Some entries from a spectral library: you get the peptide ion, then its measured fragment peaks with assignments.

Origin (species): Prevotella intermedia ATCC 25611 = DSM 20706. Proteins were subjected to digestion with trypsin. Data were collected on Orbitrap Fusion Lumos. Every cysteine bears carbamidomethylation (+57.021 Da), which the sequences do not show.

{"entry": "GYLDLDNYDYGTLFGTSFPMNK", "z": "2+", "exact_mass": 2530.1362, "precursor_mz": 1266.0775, "peak_list": [[120.080,46,"imm F"],[129.102,97,"y1-H2O"],[136.075,201,"imm Y"],[147.112,62,"y1"],[193.097,233,"a2"],[201.105,64,"int(PM-CO)"],[201.123,69,"int(LD-CO)"],[221.092,212,"b2"],[229.100,65,"int(PM)"],[229.118,113,"int(LD)"],[244.129,70,"y2-NH3"],[261.156,266,"y2"],[278.113,43,"int(NY)"],[289.154,47],[324.130,48],[334.176,82,"b3"],[343.143,126,"int(PMN)"],[392.199,51,"y3"],[449.203,140,"b4"],[457.227,53,"int(LDLD)"],[471.237,66,"y4-H2O"],[472.222,123,"y4-NH3"],[489.249,1000,"y4"],[534.290,45],[618.308,46],[619.291,43,"y5-NH3"],[621.252,63],[636.317,149,"y5"],[723.349,146,"y6"],[759.446,47],[824.395,61,"y7"],[881.417,169,"y8"],[954.416,50,"b8"],[968.576,115],[969.580,154],[1028.487,168,"y9"],[1141.569,90,"y10"],[1299.636,125,"y12"],[1462.698,99,"y13"],[1577.725,70,"y14"]]}
Confidence in the match: 0.99

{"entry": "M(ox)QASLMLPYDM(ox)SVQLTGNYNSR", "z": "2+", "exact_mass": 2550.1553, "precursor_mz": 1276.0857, "peak_list": [[175.119,132,"y1"],[212.102,108,"b2-CH4SO"],[230.113,435],[259.074,126,"b2-NH3"],[276.101,278,"b2"],[313.188,105],[315.202,160],[321.453,96],[343.197,229,"int(QLT)"],[347.137,241,"b3"],[354.177,114],[412.181,108],[416.159,165,"b4-H2O"],[434.170,108,"b4"],[529.242,132,"b5-H2O"],[547.254,106,"b5"],[659.359,97],[697.370,120],[710.323,261,"y6"],[765.395,115],[811.368,188,"y7"],[924.451,183,"y8"],[1052.516,214,"y9"],[1111.584,299],[1112.586,445],[1151.578,173,"y10"],[1175.594,218],[1177.591,302],[1211.657,130],[1321.653,263,"y12-CH4SO"],[1374.701,130],[1436.677,108,"y13-CH4SO"],[1437.686,128,"y13-CH4SO iso1"],[1505.771,107],[1511.799,108],[1659.881,213],[1696.793,1000,"y15-CH4SO"],[1722.868,142],[1760.789,549,"y15"],[1810.863,121]]}
Confidence in the match: 0.99

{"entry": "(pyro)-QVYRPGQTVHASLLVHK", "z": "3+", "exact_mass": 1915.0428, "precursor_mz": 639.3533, "peak_list": [[110.071,1000,"imm H"],[129.102,386,"y1-H2O"],[130.086,138,"y1-NH3"],[147.113,238,"y1"],[156.077,147],[266.161,240,"y2-H2O"],[284.172,366,"y2"],[288.203,163],[452.772,279,"y8(2+)"],[530.272,244,"b4"],[561.297,125],[575.294,389,"b10(2+)"],[596.656,126],[596.991,169],[610.813,249,"b11(2+)"],[616.341,192],[621.372,154],[630.837,132],[633.352,253,"precursor-H2O(3+)"],[633.685,386,"precursor-NH3(3+)"],[645.323,280,"b12-H2O(2+)"],[654.328,519,"b12(2+)"],[696.440,219,"y6"],[696.872,140],[701.865,418,"b13-H2O(2+)"],[710.870,462,"b13(2+)"],[767.411,417,"b14(2+)"],[767.479,271,"y7"],[767.914,457,"b14(2+) iso1"],[812.405,157,"b7"],[816.946,126,"b15(2+)"],[817.448,236,"b15(2+) iso1"],[830.473,249],[885.463,113,"a8"],[904.535,263,"y8"],[913.452,314,"b8"],[984.526,368,"a9"],[1012.519,571,"b9"],[1034.562,236],[1149.587,389,"b10"]]}
Confidence in the match: 0.99